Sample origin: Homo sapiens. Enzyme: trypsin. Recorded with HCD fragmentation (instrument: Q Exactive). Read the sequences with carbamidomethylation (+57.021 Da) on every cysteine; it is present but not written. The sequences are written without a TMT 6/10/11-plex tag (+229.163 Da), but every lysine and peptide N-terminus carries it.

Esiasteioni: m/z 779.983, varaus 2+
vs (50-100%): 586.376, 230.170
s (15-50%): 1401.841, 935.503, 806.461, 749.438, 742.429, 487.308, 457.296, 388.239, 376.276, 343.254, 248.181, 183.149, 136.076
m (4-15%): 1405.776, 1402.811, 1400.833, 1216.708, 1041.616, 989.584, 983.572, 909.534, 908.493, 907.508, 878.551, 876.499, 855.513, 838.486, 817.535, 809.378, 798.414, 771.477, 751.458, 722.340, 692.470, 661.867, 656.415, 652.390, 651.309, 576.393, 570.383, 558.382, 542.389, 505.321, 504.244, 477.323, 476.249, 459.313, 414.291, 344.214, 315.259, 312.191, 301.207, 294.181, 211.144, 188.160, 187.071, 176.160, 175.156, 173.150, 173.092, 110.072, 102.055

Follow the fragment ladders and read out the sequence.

From precursor m/z 779.983 and charge 2+, the neutral mass comes to 1557.951 Da.

For the y series, read from the C-terminus and start from water plus a proton (19.018):
y1 376.276: +357.258 = K(+229.16)
y2 477.323: +101.047 = T
y3 576.393: +99.070 = V
y5 817.535: +241.142 = perhaps L/I + Q (order unknown)
y7 989.584: +172.049 = perhaps D + G (order unknown)
y9 1216.708: +227.124 = perhaps A + R, or L/I + N, or Q + V (order unknown)
From: last y ion; to: whole peptide (MH+); difference: 342.25 = L/I with the terminal +229.16

b series, reading in from the N-terminus, initial value a proton (1.007):
b1 343.254: +342.247 = L/I with the terminal +229.16
b2 457.296: +114.042 = N
b3 570.383: +113.087 = L/I
b5 742.429: +172.046 = perhaps D + G (order unknown)
b6 855.513: +113.084 = L/I
b7 983.572: +128.059 = Q
The gap from the last b ion to the whole peptide (MH+, less water) is 557.38, which corresponds to a stretch that the mass alone does not identify

Together the steps give LNL{172.046}LQVTK, with each open stretch written as its mass. L stands for leucine or isoleucine, which have the same mass.

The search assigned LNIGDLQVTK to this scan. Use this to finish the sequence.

GD weighs 172.048, for the gap of 172.046.
The peptide's calculated mass is 1557.950 Da.

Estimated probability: 0.99
Matched peaks:
  230.170 cleaved tag
  315.259 a1
  343.254 b1
  376.276 y1
  457.296 b2
  459.313 y2-H2O
  477.323 y2
  542.389 a3
  558.382 y3-H2O
  570.383 b3
  576.393 y3
  742.429 b5
  817.535 y5
  838.486 b6-NH3
  855.513 b6
  983.572 b7
  989.584 y7
  1216.708 y9
Likely also present: NCFASVFEK/2 at m/z 780.42, with b2 504.244, y2 505.321, b3 651.309, y3 652.390, y4 751.458, b5 809.378